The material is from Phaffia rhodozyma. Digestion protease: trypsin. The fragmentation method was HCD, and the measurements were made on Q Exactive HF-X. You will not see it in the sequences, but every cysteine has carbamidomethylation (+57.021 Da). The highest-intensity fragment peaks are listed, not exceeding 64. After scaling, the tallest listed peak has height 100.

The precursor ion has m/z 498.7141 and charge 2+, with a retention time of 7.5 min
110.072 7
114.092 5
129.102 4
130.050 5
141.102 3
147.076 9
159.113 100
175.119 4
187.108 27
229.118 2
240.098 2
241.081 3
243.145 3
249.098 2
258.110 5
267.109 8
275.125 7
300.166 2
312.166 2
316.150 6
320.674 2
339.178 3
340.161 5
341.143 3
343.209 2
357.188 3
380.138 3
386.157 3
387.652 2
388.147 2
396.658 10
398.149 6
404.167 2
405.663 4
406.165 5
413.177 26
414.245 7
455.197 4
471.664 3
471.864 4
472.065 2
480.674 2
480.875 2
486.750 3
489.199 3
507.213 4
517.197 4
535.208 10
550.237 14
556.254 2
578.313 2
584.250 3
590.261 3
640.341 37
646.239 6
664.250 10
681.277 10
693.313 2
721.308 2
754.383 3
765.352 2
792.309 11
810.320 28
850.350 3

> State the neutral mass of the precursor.
Result 995.414 Da; calc: (m/z − 1.00728) × 2.

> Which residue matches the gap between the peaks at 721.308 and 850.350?
Difference 129.042, in line with glutamate (E) (residue mass 129.043).

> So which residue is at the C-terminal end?
Q = glutamine.

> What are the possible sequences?
SVEMHHEQ
Conf.: confident

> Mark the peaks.
110.072 imm. H; 130.050 y1-NH3; 147.076 y1; 159.113 a2; 187.108 b2; 229.118 internal VE; 258.110 y2-H2O; 267.109 y4-NH3^2; 275.125 internal HH; 316.150 b3; 341.143 y5^2; 380.138 internal EMH-H2O; 386.157 internal HHE-H2O; 396.658 y6-H2O^2; 398.149 internal EMH; 404.167 internal HHE; 405.663 y6^2; 406.165 internal MHH; 413.177 y3; 455.197 y7^2; 535.208 internal EMHH; 550.237 y4; 556.254 a5; 584.250 b5; 664.250 y5-NH3; 681.277 y5; 693.313 a6; 721.308 b6; 792.309 y6-H2O; 810.320 y6; 850.350 b7